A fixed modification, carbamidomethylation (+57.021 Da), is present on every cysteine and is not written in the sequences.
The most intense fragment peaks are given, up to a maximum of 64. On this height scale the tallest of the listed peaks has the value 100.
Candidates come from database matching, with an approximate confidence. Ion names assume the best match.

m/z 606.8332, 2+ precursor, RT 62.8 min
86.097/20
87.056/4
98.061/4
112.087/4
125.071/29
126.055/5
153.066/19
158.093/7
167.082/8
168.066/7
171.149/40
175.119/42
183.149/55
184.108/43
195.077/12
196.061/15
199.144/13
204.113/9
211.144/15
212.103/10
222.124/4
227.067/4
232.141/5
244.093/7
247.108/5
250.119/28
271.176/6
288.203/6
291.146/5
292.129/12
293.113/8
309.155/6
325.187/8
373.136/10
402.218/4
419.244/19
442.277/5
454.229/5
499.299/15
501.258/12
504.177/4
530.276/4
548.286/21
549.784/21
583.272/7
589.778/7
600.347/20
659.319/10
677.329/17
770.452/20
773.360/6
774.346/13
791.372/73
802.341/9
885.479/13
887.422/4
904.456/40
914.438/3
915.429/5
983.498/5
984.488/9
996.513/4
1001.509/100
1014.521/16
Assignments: 175.12 y1; 171.15 a2; 600.35 y6; 770.45 y8; 86.10 immonium L/I; 1014.52 y10; 499.30 y5; 199.14 b2; 885.48 y9; 325.19 internal-GPIG; 158.09 y1-17; 232.14 y2; 442.28 y4; 996.51 y10-18; 112.09 immonium R-17
Putative peptide: VVEDGLTGPIGR
Confidence: almost certain
Modified residues: none; Elemental formula: C52H89N15O18; Calculated mass: 1211.6510 Da; Explained intensity: 24%; Organism: Staphylococcus aureus
Looks chimeric with: NPPINEEMLR (2+), giving 212.10 b2; 288.20 y2; 309.16 b3; 419.24 y3; 548.29 y4; 677.33 y5; 791.37 y6; 904.46 y7; 1001.51 y8

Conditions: Sample species: Staphylococcus aureus. The enzyme used for digestion was trypsin. The experiment used Q Exactive HF as its mass spectrometer.